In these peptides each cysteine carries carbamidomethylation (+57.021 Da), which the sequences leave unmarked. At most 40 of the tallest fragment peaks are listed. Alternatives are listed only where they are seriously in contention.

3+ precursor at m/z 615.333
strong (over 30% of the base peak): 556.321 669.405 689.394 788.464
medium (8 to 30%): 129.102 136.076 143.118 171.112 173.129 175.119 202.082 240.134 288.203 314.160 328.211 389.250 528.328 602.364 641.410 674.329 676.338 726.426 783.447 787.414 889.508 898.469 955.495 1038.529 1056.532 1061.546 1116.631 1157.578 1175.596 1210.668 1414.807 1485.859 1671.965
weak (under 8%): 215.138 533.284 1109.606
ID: GRGVSVLGGN[+0.9840]GTVSNVTLR
Certainty: confident
Mods: deamidation on N10; Share of listed intensity explained: 66%; Bond coverage: 12 of 18; From protein: AT-hook motif nuclear-localized protein 27 (AHL27, Q9S7C9); Protein positions: 138-156; Order taken from the database: G1-V6, N15-V16
Peak assignments:
143.118: LG-CO internal
171.112: LG internal
175.119: y1
202.082: SN internal
215.138: TL internal
288.203: y2
389.250: y3
528.328: a6
556.321: b6
602.364: y5
641.410: a7
669.405: b7
689.394: y6
726.426: b8
783.447: b9
788.464: y7
889.508: y8
898.469: b10
955.495: b11
1038.529: b12-H2O
1175.596: y12

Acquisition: The sample comes from Arabidopsis thaliana. Proximity labeling (TurboID) was used to identify proteins near the glutaredoxin-like protein ROXY9/CEPD in Arabidopsis roots, to understand how CEPDs activate nitrogen starvation response genes through TGA1/TGA4 transcription factors. Roots from UBQ10:HA2-TurboID-ROXY9 lines (cepd quadruple mutant background) and a UBQ10:HA2-TurboID control line, grown under full-nutrition or full-to-low nitrogen transfer regimes, were biotin-labeled in 4 independent experiments. Recorded for this sample: strain: Col-0; material: root; treatment: biotin 150 µM, 1 h; extract: streptavidin pull-down of biotinylated proteins. The protease used was trypsin. Recorded on Q Exactive HF. Multiply charged fragments may be listed at their singly charged m/z, since the data were charge-deconvoluted.